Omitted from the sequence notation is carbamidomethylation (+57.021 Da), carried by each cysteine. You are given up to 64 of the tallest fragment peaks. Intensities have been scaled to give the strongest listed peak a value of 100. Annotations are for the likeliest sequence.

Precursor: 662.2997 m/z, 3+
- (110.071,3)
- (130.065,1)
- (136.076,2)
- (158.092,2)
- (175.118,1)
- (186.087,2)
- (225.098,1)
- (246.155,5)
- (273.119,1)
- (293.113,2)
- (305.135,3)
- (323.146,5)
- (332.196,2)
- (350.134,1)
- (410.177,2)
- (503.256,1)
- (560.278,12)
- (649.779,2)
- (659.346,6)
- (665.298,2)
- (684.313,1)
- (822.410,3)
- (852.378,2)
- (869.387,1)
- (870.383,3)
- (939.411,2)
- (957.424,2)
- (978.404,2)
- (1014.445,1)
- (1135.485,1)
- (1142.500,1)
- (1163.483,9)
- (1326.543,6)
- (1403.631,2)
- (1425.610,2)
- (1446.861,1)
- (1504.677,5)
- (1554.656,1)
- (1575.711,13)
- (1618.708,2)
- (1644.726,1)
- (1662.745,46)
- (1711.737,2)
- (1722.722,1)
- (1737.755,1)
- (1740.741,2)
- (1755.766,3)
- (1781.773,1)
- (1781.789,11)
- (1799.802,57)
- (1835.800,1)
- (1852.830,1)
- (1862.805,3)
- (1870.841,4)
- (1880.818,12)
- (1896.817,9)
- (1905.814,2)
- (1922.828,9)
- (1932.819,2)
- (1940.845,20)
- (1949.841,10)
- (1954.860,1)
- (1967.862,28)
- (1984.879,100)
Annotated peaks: -
Peptide: no peptide assigned
Neutral mass: 1983.877 Da

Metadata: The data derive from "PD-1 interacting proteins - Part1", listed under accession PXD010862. Sample: Mus musculus. The study identifies proteins interacting with the coinhibitory receptor PD-1 in primary mouse CD4+ effector T cells by affinity purification of endogenously Twin-Strep-tagged PD-1 followed by mass spectrometry. Cells from PD-1-OST knock-in mice and from wild-type control mice were left unstimulated or treated with pervanadate for 2, 5 or 15 min, in three independent biological replicates. Sample conditions: material: CD4+ effector T cells; extract: Strep-Tactin affinity purification of PD-1 complexes. Digestion was done with trypsin. The experiment used Orbitrap Fusion Lumos as its mass spectrometer. Fragment m/z values are singly charged equivalents where a charge could be assigned, and as recorded otherwise.